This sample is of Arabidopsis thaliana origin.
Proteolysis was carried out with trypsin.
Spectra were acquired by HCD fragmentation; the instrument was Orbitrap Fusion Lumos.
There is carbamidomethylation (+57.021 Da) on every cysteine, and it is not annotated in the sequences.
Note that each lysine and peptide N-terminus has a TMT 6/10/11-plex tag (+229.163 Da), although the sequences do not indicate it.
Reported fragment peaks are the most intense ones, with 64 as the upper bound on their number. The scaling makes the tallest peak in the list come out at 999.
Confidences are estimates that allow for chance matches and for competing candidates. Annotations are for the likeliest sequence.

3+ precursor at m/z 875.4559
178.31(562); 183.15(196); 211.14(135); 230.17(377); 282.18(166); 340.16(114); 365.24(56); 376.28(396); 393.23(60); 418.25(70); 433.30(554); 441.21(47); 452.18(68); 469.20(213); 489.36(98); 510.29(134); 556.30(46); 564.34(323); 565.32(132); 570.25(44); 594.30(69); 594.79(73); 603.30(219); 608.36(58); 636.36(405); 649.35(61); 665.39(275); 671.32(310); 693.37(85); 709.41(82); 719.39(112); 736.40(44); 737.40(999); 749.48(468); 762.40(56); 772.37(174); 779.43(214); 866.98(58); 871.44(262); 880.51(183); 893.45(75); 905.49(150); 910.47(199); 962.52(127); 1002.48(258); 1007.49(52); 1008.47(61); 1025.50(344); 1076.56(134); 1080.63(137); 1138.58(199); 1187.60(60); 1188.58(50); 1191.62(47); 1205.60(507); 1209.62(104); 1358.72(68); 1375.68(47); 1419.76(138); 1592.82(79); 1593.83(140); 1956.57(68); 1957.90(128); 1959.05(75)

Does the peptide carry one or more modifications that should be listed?
No modification to report.

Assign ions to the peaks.
376.28 y1 +K
433.30 y2 +G
564.34 y3 +M
665.39 y4 +T
779.43 y5 +N
910.47 y6 +M
1025.50 y7 +D
1138.58 y8 +L
1209.62 y9 +A
1419.76 y11 +PL
418.25 b2 +ST
565.32 b3 +F
636.36 b4 +A
737.40 b5 +T
905.49 b7 +PA
962.52 b8 +G
1076.56 b9 +N
1205.60 b10 +E
762.40 y5-NH3
893.45 y6-NH3
1007.49 y7-H2O
1008.47 y7-NH3
1191.62 y9-H2O
719.39 b5-H2O
1187.60 b10-H2O
1188.58 b10-NH3
608.36 a4
709.41 a5
183.15 int. PL-CO
211.14 int. PL
282.18 int. PLA
340.16 int. PAGN
469.20 int. PAGNE
510.29 int. PLALD
230.17 whole tag

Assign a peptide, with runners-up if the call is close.
STFATPAGNEPLALDMNTMGK (confident)
Another precursor seems to contribute: YYDTVMPYLK (2+), giving y2 489.36, b2 556.30, b3 671.32, y4 749.48, b4 772.37, b5 871.44, y5 880.51, b6 1002.48, y7 1080.63, y9 1358.72, b9 1375.68